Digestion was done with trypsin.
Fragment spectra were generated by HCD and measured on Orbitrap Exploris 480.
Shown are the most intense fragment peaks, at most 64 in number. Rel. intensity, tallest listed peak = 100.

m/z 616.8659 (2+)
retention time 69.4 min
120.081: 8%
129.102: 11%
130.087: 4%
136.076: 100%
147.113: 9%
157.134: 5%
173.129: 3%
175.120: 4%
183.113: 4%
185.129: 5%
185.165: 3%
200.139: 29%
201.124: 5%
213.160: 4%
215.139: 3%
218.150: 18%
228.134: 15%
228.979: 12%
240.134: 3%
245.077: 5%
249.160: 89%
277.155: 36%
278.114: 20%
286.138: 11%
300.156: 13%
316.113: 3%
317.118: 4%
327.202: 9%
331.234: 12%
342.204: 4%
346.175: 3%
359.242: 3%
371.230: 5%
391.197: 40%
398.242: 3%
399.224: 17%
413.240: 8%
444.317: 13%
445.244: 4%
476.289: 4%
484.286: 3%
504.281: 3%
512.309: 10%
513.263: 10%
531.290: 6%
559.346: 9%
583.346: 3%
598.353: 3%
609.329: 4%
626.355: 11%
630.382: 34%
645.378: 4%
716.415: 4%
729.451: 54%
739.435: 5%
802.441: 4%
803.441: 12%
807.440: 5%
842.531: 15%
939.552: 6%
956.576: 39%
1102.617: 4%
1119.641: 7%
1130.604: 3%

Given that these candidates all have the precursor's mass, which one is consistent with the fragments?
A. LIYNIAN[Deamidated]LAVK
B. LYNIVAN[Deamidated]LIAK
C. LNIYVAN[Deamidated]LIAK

B, that is, LYNIVAN[Deamidated]LIAK. The b and y ions that match come to 5 for A, 13 for B and 10 for C.

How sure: near certain, 99%
Fragment annotation:
y_1-H2O: 129.102
y_1-NH3: 130.087
imm(Y): 136.076
y_1: 147.113
int IA-CO: 157.134
int IA: 185.129
int IV-CO: 185.165
y_2-H2O: 200.139
y_2-NH3: 201.124
int IV: 213.160
y_2: 218.150
int NI: 228.134
a_2: 249.160
b_2: 277.155
int YN: 278.114
int VAN[Deamidated]: 286.138
int AN[Deamidated]L: 300.156
int NIV: 327.202
y_3: 331.234
int N[Deamidated]LI: 342.204
b_3: 391.197
int NIVA: 398.242
int IVAN[Deamidated]: 399.224
int AN[Deamidated]LI: 413.240
y_4: 444.317
a_4: 476.289
b_4: 504.281
y_5: 559.346
y_6: 630.382
y_7: 729.451
y_8: 842.531
y_9-NH3: 939.552
y_9: 956.576
y_10-NH3: 1102.617
y_10: 1119.641